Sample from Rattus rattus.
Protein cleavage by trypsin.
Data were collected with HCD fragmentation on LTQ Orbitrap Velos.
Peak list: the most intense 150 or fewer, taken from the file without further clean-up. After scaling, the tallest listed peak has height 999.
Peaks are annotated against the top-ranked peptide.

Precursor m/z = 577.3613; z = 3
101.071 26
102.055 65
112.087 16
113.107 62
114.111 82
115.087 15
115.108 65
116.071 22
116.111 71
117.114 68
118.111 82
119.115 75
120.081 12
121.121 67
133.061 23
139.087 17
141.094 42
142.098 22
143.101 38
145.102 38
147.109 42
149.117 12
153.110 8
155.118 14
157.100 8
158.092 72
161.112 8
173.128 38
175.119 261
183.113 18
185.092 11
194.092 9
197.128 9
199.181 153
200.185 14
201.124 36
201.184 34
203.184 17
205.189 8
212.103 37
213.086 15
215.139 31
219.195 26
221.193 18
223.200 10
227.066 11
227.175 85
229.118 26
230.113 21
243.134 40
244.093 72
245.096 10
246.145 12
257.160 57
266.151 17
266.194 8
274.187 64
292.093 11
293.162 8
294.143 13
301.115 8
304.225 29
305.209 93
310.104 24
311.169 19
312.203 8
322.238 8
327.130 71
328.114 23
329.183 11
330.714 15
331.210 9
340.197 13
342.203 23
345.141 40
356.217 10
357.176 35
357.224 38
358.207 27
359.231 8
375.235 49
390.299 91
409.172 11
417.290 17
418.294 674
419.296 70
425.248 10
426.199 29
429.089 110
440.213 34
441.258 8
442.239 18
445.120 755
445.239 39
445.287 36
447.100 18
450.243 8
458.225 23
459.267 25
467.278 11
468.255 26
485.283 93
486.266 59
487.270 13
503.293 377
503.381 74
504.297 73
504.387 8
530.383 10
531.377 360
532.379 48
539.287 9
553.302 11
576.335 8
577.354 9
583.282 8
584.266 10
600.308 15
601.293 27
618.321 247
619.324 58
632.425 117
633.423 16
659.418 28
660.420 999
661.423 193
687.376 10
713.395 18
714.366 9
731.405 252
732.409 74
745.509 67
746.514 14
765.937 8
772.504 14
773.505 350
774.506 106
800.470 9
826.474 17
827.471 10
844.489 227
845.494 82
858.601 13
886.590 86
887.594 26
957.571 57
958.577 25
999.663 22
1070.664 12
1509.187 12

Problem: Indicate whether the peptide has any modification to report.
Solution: Yes, this peptide carries an iTRAQ 8-plex tag on the N-terminus.

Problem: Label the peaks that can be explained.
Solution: 101.07 is imm Q | 102.06 is imm E | 112.09 is imm R-NH3 | 113.11 is tag reporter | 114.11 is tag reporter | 115.11 is tag reporter | 116.11 is tag reporter | 117.11 is tag reporter | 118.11 is tag reporter | 119.12 is tag reporter | 121.12 is tag reporter | 158.09 is y1-NH3 | 173.13 is int. TV-CO | 175.12 is y1 | 183.11 is int. TV-H2O | 199.18 is int. LI-CO | 200.19 is int. LI-CO 13C | 201.12 is int. TV | 212.10 is int. QT-H2O | 215.14 is int. LE-CO | 227.18 is int. LI | 229.12 is int. LD | 230.11 is int. QT | 243.13 is int. LE | 244.09 is int. DQ | 245.10 is int. DQ 13C | 257.16 is y2-NH3 | 274.19 is y2 | 305.21 is whole tag | 311.17 is int. QTV-H2O | 327.13 is int. DQT-H2O | 329.18 is int. QTV | 342.20 is int. LLD | 345.14 is int. DQT | 356.22 is int. LEL | 357.18 is int. LDQ | 357.22 is y3-H2O | 358.21 is y3-NH3 | 375.24 is y3 | 390.30 is a1 | 418.29 is b1 | 419.30 is b1 13C | 458.23 is int. LDQT | 485.28 is y4-H2O | 486.27 is y4-NH3 | 487.27 is y4-NH3 13C | 503.29 is y4 | 503.38 is a2 | 504.30 is y4 13C | 504.39 is a2 13C | 531.38 is b2 | 532.38 is b2 13C | 577.35 is parent+++ | 600.31 is y5-H2O | 601.29 is y5-NH3 | 618.32 is y5 | 619.32 is y5 13C | 632.43 is a3 | 633.42 is a3 13C | 660.42 is b3 | 661.42 is b3 13C | 713.40 is y6-H2O | 731.41 is y6 | 732.41 is y6 13C | 745.51 is a4 | 746.51 is a4 13C | 773.51 is b4 | 774.51 is b4 13C | 826.47 is y7-H2O | 827.47 is y7-H2O 13C | 844.49 is y7 | 845.49 is y7 13C | 858.60 is a5 | 886.59 is b5 | 887.59 is b5 13C | 957.57 is y8 | 958.58 is y8 13C | 1070.66 is y9

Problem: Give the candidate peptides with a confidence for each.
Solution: [+304.2054]-LLELILLDQTVR - secure, 99%

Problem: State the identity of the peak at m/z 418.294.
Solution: At m/z 418.294: b1, corresponding to the first residue (L), charge 1+.

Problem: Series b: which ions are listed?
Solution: b1, b2, b3, b4 and b5.

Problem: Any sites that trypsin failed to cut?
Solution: Zero.